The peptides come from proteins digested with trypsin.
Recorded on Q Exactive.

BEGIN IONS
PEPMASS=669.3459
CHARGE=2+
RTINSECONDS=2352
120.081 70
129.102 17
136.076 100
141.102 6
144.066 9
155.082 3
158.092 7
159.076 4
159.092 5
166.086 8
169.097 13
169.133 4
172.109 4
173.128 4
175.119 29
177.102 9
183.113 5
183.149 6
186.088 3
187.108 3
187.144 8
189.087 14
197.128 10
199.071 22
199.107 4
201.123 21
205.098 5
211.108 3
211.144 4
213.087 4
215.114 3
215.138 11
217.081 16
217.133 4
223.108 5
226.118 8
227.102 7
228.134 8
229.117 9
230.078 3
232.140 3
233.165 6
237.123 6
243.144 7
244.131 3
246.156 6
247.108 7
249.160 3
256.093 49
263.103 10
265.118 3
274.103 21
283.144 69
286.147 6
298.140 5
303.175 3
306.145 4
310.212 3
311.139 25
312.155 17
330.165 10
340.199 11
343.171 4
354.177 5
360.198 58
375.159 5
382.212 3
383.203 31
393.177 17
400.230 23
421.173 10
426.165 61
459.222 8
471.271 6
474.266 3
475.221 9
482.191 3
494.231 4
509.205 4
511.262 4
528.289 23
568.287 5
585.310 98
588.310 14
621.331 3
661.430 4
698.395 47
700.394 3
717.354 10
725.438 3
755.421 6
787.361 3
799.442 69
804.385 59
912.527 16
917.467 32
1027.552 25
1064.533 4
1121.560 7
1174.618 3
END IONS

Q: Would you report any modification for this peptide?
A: No.

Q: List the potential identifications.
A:
1) YFDITIGGAPAGR [confident, 99%]

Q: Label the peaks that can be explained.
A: 120.081 Imm-F | 136.076 Imm-Y | 141.102 int. AP-28 | 158.092 y1-17 | 169.097 int. AP | 175.119 y1 | 186.088 int. GGA | 187.144 int. IT-28 | 197.128 int. IT-18 | 201.123 int. DI-28 | 215.114 y2-17 | 215.138 int. IT | 226.118 int. GAP | 228.134 int. IGG | 229.117 int. DI | 232.140 y2 | 263.103 int. FD | 283.144 a2 | 286.147 y3-17 | 303.175 y3 | 311.139 b2 | 312.155 int. DIT-18 | 330.165 int. DIT | 383.203 y4-17 | 400.230 y4 | 426.165 b3 | 471.271 y5 | 511.262 y6-17 | 528.289 y6 | 568.287 y7-17 | 585.310 y7 | 698.395 y8 | 799.442 y9 | 912.527 y10 | 1027.552 y11 | 1174.618 y12